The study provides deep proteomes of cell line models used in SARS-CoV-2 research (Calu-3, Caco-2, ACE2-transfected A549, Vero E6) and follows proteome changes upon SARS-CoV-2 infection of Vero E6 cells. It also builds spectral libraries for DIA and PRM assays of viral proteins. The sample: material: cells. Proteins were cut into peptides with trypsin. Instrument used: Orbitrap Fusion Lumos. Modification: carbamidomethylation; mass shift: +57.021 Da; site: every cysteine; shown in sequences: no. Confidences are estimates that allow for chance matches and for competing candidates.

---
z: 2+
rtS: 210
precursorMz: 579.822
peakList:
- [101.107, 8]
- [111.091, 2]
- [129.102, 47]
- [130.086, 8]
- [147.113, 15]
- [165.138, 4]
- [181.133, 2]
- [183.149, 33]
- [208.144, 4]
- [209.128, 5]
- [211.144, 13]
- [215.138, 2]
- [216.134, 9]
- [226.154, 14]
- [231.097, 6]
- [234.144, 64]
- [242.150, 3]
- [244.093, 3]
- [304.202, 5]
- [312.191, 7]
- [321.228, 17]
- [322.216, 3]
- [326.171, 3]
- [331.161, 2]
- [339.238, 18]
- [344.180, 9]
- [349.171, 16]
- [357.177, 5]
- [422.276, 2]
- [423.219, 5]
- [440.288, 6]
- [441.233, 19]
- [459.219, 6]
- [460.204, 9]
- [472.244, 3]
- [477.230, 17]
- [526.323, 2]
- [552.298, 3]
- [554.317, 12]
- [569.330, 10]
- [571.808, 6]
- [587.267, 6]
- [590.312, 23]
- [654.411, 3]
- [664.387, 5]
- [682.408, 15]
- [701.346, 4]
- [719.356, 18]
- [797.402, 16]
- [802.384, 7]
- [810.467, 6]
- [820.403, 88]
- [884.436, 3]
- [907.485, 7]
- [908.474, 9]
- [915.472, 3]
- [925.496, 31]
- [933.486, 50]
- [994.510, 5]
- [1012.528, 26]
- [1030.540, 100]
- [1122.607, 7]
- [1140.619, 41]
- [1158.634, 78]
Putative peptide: KPITEIQDSK - secure
Elemental formula: C50H87N13O18; Explained intensity: 88%; Cleavages seen: 9 of 9; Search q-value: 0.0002; Measured neutral mass: 1157.629 Da; Stretches of unproven order: none
Peak annotations: y1 +K (147.113), y2 +S (234.144), y3 +D (349.171), y4 +Q (477.230), y5 +I (590.312), y6 +E (719.356), y7 +T (820.403), y8 +I (933.486), y9 +P (1030.540), b2 +KP (226.154), b3 +I (339.238), b4 +T (440.288), b5 +E (569.330), b6 +I (682.408), b7 +Q (810.467), b8 +D (925.496), b9 +S (1012.528), y1-H2O (129.102), y1-NH3 (130.086), y2-H2O (216.134), y3-H2O (331.161), y4-H2O (459.219), y4-NH3 (460.204), y6-H2O (701.346), y8-H2O (915.472), b2-H2O (208.144), b2-NH3 (209.128), b3-H2O (321.228), b3-NH3 (322.216), b4-H2O (422.276), b5-NH3 (552.298), b8-H2O (907.485), b8-NH3 (908.474), b9-H2O (994.510), a1 (101.107), p (1158.634), internal-PI-CO (183.149), internal-PI (211.144), internal-IT (215.138), internal-TE (231.097), internal-IQ (242.150), internal-QD (244.093), internal-PIT (312.191), internal-ITE-H2O (326.171), internal-ITE (344.180), internal-IQD (357.177), internal-PITE (441.233), internal-PITEI (554.317)